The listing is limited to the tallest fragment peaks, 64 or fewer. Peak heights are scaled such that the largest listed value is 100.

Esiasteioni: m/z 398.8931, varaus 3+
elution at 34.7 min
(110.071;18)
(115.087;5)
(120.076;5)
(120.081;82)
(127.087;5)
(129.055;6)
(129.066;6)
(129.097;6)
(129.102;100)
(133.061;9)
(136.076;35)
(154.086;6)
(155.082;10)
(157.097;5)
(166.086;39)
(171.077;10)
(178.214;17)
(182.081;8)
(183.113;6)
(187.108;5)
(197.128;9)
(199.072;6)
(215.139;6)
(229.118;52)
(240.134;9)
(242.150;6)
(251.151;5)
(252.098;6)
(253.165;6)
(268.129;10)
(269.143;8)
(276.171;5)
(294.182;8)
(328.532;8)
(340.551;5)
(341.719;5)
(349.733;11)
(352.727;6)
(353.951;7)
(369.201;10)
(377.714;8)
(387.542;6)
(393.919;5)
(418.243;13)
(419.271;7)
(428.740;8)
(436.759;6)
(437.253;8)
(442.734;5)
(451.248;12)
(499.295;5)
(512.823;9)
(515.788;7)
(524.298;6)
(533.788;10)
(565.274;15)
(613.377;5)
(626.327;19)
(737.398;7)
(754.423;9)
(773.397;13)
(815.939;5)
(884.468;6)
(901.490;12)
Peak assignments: y1+ +F = 166.086 | y2+ +K = 294.182 | y8++ = 533.788 | b2++ +KK = 129.102 | b6+ = 754.423 | b6++ = 377.714 | b7+ +F = 901.490 | b7++ = 451.248 | y2-H2O+ = 276.171 | b6-NH3+ = 737.398 | b6-NH3++ = 369.201 | b7-NH3+ = 884.468 | b7-NH3++ = 442.734 | F immonium = 120.081
Candidate: KKRPEDFKF
Match probability: 99%
Modified residues: none | Chemical formula: C56H87N15O14 | Mass error: +1.5 ppm | Backbone bonds with an ion: 5 of 8

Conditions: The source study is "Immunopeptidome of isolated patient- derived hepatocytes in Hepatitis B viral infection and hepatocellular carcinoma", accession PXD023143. Source species: Homo sapiens. Recorded for this sample: extract: HLA-I bound peptides (immunoprecipitation). There was no protease digestion in this experiment. The instrument was Orbitrap Fusion Lumos, and the fragmentation method was HCD.